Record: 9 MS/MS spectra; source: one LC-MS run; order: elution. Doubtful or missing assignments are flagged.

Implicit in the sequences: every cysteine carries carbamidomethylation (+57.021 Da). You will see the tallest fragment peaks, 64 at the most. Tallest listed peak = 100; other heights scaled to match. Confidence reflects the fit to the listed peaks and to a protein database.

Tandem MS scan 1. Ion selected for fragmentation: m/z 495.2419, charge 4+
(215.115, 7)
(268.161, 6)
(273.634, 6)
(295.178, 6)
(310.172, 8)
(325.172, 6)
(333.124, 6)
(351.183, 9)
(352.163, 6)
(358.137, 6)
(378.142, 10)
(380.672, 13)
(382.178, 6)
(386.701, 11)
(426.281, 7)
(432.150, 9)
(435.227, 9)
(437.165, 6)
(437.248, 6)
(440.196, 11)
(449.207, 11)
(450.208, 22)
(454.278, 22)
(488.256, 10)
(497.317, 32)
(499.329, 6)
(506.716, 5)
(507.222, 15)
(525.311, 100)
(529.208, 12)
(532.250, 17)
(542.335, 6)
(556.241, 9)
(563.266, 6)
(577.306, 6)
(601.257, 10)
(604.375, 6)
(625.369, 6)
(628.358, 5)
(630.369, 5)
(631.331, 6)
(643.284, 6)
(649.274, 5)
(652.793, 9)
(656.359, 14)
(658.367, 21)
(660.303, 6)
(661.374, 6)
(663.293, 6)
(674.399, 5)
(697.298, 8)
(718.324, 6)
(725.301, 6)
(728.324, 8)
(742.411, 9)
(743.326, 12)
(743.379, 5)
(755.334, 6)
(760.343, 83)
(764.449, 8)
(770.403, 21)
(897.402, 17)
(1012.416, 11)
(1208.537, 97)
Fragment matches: {"y2-NH3": 215.115, "internal-VDH": 352.163, "y8²⁺": 380.672, "a4": 426.281, "b4-NH3": 437.248, "y9-H2O²⁺": 440.196, "y9²⁺": 449.207, "b4": 454.278, "a5": 497.317, "y10²⁺": 506.716, "b5": 525.311, "internal-PMGGGE": 529.208, "y6": 532.250, "y11²⁺": 556.241, "a6": 628.358, "y13-H2O²⁺": 652.793, "b6": 656.359, "y7": 663.293, "y14-H2O²⁺": 718.324, "y8-NH3": 743.326, "y8": 760.343, "b7": 770.403, "y9": 897.402, "y10": 1012.416, "y12": 1208.537}
Call: TRPVAMNPVDHPMGGGEGR
Assignment confidence: high, 99%

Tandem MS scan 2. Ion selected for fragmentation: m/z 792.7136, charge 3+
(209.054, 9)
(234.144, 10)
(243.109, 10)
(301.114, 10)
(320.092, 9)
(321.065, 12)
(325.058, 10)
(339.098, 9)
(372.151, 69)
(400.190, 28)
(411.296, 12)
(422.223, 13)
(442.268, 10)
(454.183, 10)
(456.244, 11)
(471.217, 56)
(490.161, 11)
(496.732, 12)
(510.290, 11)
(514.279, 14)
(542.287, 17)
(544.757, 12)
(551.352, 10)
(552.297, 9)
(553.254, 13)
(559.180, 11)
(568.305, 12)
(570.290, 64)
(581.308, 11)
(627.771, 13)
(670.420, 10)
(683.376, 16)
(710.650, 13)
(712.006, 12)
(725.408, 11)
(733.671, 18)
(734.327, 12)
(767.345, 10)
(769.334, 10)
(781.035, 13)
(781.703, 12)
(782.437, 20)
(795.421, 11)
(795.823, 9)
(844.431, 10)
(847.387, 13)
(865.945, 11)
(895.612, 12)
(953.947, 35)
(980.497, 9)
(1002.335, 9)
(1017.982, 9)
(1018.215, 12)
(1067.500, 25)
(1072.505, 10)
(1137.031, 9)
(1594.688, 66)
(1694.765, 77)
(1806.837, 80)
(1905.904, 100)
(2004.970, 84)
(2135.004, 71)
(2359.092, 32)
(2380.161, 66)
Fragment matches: {"y2": 234.144, "b2": 243.109, "internal-GAGD": 301.114, "b3": 372.151, "internal-VVIV": 411.296, "internal-QEVV": 456.244, "b4": 471.217, "internal-ACEE": 490.161, "y4": 510.290, "b5-NH3": 553.254, "b5": 570.290, "b6": 683.376, "y20³⁺": 712.006, "y14²⁺": 769.334, "b7": 782.437, "y16²⁺": 847.387, "y20²⁺": 1067.500, "y15": 1594.688, "y17": 1806.837, "y18": 1905.904, "y19": 2004.970}
Call: NQEVVIVGAGDSACEEAHYLSK
Assignment confidence: fairly high, 90%

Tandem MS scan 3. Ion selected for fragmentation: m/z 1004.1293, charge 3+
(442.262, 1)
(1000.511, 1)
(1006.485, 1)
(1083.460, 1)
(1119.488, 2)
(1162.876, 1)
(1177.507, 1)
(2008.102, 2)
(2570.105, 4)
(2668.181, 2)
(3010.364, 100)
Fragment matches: {"b5": 442.262, "y18²⁺": 1083.460, "y23": 2668.181, "precursor": 3010.364}
Call: IGATVFANACGPCIGMWDRDGAEKEER
Assignment confidence: low, 60%

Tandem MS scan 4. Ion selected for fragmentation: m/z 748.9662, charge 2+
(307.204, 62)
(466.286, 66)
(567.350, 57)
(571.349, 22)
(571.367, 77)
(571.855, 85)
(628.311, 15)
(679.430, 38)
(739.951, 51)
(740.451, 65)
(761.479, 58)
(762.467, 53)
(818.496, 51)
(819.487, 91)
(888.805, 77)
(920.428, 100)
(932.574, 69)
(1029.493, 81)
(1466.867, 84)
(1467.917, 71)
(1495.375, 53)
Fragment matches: {"y8²⁺": 466.286, "y10²⁺": 571.367, "b6": 679.430, "precursor-H2O²⁺": 739.951, "precursor-NH3²⁺": 740.451, "y6": 761.479, "y7": 818.496, "b8-H2O": 819.487}
Call: EILPLLGTKPFIR
Assignment confidence: fairly high, 90%

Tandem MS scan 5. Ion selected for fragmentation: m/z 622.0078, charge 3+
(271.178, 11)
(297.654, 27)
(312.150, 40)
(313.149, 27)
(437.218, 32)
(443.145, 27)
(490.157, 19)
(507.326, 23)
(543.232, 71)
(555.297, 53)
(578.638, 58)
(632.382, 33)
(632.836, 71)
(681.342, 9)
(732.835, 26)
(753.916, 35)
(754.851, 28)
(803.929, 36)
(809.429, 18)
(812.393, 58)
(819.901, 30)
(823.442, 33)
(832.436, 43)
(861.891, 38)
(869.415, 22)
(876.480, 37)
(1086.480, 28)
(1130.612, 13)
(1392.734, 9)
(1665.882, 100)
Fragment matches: {"y14³⁺": 555.297, "y10²⁺": 632.836, "y5": 681.342, "y13²⁺": 803.929, "y6": 809.429, "b8-NH3": 812.393, "y14-H2O²⁺": 823.442, "y14²⁺": 832.436, "y11": 1392.734}
Call: LSGTIQNDILKEFMVR
Assignment confidence: fairly high, 90%

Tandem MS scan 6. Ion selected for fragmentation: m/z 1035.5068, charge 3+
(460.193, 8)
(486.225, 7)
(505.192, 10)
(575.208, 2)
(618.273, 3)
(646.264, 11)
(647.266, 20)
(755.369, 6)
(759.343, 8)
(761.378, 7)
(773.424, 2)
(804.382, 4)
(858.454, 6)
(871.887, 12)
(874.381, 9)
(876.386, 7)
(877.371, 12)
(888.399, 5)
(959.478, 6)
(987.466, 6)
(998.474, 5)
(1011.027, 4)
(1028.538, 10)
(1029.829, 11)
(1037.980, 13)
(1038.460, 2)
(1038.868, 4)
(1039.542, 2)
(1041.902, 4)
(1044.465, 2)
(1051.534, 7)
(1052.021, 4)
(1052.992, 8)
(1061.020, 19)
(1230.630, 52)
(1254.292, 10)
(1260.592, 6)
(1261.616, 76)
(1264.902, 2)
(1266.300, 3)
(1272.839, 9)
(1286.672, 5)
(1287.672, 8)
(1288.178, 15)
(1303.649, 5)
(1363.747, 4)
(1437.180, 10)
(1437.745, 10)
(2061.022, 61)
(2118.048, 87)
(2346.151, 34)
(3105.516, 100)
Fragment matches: {"a5": 618.273, "b5": 646.264, "b6": 759.343, "y8": 858.454, "b7": 874.381, "b8": 987.466, "precursor-NH3³⁺": 1029.829, "b9": 1044.465, "b20²⁺": 1052.992, "y26²⁺": 1286.672, "y13": 1363.747, "y21": 2061.022, "y22": 2118.048, "y24": 2346.151}
Call: CADWIIDLGPEGGENGGHLLAAGTPEDIVK
Assignment confidence: fairly high, 90%

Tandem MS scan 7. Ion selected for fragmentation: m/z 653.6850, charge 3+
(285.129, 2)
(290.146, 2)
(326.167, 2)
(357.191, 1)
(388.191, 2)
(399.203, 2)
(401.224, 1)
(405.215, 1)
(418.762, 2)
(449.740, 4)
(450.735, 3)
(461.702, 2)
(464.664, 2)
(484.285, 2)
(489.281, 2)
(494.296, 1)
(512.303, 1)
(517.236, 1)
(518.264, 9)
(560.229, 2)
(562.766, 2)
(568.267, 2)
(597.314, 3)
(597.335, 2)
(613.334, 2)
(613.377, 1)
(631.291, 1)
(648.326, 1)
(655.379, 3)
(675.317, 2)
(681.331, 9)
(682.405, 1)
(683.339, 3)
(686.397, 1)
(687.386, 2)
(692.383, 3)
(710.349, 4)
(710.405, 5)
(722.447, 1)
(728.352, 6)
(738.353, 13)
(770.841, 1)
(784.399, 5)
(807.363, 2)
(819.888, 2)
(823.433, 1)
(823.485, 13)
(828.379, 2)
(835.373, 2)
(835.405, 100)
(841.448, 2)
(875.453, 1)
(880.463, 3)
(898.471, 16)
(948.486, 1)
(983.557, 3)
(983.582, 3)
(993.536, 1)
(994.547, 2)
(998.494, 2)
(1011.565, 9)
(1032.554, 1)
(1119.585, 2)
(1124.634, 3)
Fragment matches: {"b4": 399.203, "y5": 518.264, "y6": 681.331, "b7-H2O": 710.349, "b7": 728.352, "y7": 738.353, "b8-H2O": 823.433, "y8": 835.405, "b8": 841.448, "b9-H2O": 880.463, "b9": 898.471, "y9": 948.486, "a10": 983.557, "b10-H2O": 993.536, "b10": 1011.565, "b11": 1124.634}
Call: MGLPEVTLGLIPGYGGTQR
Assignment confidence: high, 99%

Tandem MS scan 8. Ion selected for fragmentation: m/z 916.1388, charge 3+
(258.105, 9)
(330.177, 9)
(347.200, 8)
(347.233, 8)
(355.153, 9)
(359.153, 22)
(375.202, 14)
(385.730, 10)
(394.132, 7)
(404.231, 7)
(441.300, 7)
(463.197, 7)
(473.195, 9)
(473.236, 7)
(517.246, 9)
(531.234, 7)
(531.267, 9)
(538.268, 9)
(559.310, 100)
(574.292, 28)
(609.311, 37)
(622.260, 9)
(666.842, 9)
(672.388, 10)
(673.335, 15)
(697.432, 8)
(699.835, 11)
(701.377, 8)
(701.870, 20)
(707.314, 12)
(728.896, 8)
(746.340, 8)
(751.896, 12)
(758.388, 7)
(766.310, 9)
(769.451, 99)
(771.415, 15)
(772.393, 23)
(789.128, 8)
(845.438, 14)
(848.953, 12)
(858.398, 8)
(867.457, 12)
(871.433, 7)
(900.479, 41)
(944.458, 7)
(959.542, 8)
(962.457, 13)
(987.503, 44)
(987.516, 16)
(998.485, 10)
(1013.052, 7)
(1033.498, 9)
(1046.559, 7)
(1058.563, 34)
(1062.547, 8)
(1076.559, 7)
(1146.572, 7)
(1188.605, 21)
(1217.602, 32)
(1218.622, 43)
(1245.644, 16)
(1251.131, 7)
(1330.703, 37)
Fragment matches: {"internal-ATGE": 359.153, "b4": 375.202, "y5": 559.310, "y6": 672.388, "y13²⁺": 673.335, "y7": 769.451, "y17-NH3²⁺": 848.953, "y8": 900.479, "b11-H2O": 944.458, "b11": 962.457, "y9": 987.516, "y21-NH3²⁺": 1013.052, "b12": 1033.498, "y10": 1058.563, "b13": 1146.572, "b14": 1217.602, "y26-H2O²⁺": 1251.131, "b15": 1330.703}
Call: GVAFGADSGTVALALATGEASMPIPESVK
Assignment confidence: fairly high, 90%

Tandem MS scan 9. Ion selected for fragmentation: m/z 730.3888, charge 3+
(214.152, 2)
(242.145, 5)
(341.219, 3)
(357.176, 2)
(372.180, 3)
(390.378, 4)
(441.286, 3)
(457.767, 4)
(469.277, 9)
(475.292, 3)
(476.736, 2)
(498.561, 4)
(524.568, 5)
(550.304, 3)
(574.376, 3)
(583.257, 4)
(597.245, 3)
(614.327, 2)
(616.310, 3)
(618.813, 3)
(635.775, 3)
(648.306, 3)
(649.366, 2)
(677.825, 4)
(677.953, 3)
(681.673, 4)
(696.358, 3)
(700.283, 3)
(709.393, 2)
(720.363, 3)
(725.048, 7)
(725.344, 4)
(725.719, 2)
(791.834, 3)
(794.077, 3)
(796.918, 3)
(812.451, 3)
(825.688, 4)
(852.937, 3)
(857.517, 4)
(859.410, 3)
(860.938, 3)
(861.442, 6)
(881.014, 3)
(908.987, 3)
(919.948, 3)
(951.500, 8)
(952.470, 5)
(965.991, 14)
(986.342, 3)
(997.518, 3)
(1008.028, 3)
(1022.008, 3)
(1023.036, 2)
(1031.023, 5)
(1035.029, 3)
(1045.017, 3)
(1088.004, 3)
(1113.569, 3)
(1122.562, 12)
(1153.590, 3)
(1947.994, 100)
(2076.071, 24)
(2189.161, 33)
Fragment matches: {"a2": 214.152, "internal-LLN": 341.219, "internal-NIE": 357.176, "b4": 469.277, "y8²⁺": 476.736, "y11²⁺": 618.813, "y15²⁺": 860.938, "y15²⁺ iso1": 861.442, "y8": 952.470, "y17-NH3²⁺": 965.991, "b18²⁺": 1022.008, "y10": 1122.562, "y17": 1947.994, "y18": 2076.071}
Call: IQNIEELLNGIKDFTEGQK
Assignment confidence: fairly high, 90%

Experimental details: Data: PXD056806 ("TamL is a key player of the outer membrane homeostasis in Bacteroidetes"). This one is from Flavobacterium johnsoniae. Peptides were produced with trypsin as the protease. Measurements were performed with timsTOF Pro as the instrument.